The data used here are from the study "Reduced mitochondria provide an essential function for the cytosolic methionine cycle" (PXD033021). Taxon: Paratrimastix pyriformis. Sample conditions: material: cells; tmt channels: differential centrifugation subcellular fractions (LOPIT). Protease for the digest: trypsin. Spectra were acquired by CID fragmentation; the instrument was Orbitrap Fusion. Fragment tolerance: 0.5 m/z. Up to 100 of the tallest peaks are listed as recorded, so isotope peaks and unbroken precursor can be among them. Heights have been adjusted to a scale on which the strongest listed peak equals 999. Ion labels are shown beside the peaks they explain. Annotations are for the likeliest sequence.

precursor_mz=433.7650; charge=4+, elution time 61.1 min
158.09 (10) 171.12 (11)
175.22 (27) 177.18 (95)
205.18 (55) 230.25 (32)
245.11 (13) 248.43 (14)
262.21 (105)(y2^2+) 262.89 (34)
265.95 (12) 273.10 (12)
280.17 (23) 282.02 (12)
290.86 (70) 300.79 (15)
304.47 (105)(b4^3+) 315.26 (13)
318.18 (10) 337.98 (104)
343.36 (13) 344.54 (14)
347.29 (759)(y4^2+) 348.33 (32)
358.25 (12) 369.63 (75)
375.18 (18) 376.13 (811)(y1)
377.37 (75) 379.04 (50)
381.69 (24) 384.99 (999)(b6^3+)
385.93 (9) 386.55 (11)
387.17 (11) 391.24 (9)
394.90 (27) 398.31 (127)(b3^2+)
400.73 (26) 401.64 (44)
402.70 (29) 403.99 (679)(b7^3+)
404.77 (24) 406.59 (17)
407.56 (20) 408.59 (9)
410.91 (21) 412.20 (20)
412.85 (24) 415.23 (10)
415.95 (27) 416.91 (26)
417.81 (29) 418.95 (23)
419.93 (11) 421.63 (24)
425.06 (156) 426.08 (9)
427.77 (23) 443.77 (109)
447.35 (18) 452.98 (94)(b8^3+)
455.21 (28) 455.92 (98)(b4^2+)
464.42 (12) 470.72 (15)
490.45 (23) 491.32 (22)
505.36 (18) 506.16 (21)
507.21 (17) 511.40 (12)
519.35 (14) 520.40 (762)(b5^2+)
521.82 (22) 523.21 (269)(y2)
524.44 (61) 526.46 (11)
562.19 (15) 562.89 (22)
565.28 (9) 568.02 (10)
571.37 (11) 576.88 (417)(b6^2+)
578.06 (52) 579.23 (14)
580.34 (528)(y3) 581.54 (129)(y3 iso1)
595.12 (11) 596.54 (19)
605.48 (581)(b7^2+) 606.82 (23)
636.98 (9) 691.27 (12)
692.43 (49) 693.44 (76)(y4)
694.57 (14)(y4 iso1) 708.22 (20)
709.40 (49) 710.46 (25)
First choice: [TMT6plex]-K[TMT6plex]AHDELGFK[TMT6plex]
How sure: confident
Elemental formula: C71[13C]12H133N16[15N]3O20 | Cleavages seen: 6 of 8 | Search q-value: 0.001 | Neutral mass: 1731.031 Da